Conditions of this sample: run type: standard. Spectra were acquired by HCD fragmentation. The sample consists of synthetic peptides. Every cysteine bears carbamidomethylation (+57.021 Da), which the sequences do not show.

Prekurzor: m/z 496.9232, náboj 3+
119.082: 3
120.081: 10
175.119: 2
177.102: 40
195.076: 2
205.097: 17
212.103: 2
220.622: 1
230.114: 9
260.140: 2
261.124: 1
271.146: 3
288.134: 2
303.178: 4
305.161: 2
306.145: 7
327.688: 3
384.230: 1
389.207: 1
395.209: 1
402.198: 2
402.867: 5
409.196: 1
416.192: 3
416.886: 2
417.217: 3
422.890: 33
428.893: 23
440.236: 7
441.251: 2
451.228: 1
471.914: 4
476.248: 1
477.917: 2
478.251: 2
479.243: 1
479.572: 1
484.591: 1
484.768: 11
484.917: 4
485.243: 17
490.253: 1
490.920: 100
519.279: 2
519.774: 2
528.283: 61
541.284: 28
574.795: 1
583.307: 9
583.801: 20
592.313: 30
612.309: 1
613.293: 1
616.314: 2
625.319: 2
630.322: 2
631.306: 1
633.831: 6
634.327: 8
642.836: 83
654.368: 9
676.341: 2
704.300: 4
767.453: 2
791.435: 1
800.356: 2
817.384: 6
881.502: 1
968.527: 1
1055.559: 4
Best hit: GFTQSSNLITHQR - 99%
Elemental formula: C63H101N21O21
Precursor mass error: -0.2 ppm
Neutral mass: 1487.748 Da
Residues whose order the peaks leave open: none
Peak annotations: {"imm F": 120.081, "y(1)": 175.119, "a(2)": 177.102, "b(2)": 205.097, "int. TQ-H2O": 212.103, "y(3)++": 220.622, "int. TQ": 230.114, "y(4)++": 271.146, "b(3)-H2O": 288.134, "y(2)": 303.178, "b(3)": 306.145, "y(5)++": 327.688, "y(6)++": 384.230, "y(10)+++": 395.209, "int. SSNL": 402.198, "b(4)-H2O": 416.192, "y(11)+++": 428.893, "y(3)": 440.236, "y(7)++": 441.251, "y(12)+++": 477.917, "y(12)+++ M+1": 478.251, "y(8)++": 484.768, "parent-H2O+++": 490.920, "y(9)-H2O++": 519.279, "y(9)-NH3++": 519.774, "y(9)++": 528.283, "y(4)": 541.284, "y(10)-H2O++": 583.307, "y(10)-NH3++": 583.801, "y(10)++": 592.313, "y(11)-H2O++": 633.831, "y(11)-NH3++": 634.327, "y(11)++": 642.836, "y(5)": 654.368, "b(7)-H2O": 704.300, "y(6)": 767.453, "b(8)-H2O": 817.384, "y(7)": 881.502, "y(8)": 968.527, "y(9)": 1055.559}